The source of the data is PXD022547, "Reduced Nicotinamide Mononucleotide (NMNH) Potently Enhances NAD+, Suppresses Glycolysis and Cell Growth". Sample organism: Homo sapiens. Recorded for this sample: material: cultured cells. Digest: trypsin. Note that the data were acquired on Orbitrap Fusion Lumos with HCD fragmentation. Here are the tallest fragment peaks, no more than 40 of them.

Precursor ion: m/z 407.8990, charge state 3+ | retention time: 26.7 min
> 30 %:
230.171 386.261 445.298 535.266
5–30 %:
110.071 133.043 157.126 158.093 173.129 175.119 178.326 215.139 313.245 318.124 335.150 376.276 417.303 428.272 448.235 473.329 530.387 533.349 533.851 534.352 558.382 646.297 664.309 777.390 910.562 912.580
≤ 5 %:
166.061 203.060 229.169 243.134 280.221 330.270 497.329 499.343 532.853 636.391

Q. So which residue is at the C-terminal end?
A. Arginine, i.e. R.

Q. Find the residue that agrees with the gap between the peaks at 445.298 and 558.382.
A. A gap of 113.084 fits leucine or isoleucine (L/I), residue mass 113.084.

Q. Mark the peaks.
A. 175.119 -> y1 +R, 335.150 -> y2 +C(cam), 448.235 -> y3 +L, 535.266 -> y4 +S, 664.309 -> y5 +E, 777.390 -> y6 +L, 445.298 -> b2 +SK(tmt), 558.382 -> b3 +L, 158.093 -> y1-NH3, 318.124 -> y2-NH3, 646.297 -> y5-H2O, 428.272 -> b2-NH3, 417.303 -> a2, 530.387 -> a3, 215.139 -> int LE-CO, 243.134 -> int LE, 133.043 -> C(cam) immonium, 230.171 -> intact tag

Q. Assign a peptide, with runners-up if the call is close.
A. SK(tmt)LESLC(cam)R
Chance of being right: 99%
Could also be: none found

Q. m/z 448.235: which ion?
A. The annotation at m/z 448.235 is y3, which stands for the last 3 residues (LCR), charge 1+.

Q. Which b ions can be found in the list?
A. b2 and b3.

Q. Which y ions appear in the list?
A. y1, y2, y3, y4, y5 and y6.

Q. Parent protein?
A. Alpha-taxilin (TXLNA, P40222), residues 239 to 246; the same sequence is also encoded elsewhere (other genes: 2).